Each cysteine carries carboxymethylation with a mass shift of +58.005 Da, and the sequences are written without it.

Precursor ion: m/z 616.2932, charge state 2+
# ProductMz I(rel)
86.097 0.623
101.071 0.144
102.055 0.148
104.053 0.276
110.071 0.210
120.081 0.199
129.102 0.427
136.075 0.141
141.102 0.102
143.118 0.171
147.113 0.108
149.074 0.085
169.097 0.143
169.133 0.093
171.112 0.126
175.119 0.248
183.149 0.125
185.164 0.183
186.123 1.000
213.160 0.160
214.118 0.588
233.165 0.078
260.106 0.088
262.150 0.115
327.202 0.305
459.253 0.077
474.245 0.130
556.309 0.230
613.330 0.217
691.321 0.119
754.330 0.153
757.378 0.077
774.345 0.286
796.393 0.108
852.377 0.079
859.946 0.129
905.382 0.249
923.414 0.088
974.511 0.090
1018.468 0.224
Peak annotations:
| m/z | ion |
|---|---|
| 86.097 | imm L/I |
| 104.053 | imm M |
| 129.102 | y1-H2O |
| 147.113 | y1 |
| 185.164 | VL-CO internal |
| 186.123 | a2 |
| 213.160 | VL internal |
| 214.118 | b2 |
| 327.202 | b3 |
| 459.253 | y5 |
| 556.309 | y6 |
| 613.330 | y7 |
| 774.345 | y8 |
| 852.377 | b8-H2O |
| 905.382 | y9 |
| 1018.468 | y10 |
Leading candidate: NVLMCGPPGTGK, probability 99%
Modified residues: only the fixed ones; Source protein: ATPase family AAA domain-containing protein 3A isoform 2 (ATAD3A, U3D8L8); Species: Callithrix jacchus; Neutral mass: 1230.572 Da; Order not shown by the fragments: N1-V2, P8-G11

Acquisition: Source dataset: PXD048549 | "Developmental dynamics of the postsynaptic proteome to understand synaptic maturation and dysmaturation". Species in the dataset: Callithrix jacchus and Mus musculus. Protease for the digest: trypsin. These are HCD spectra acquired on Q Exactive HF-X.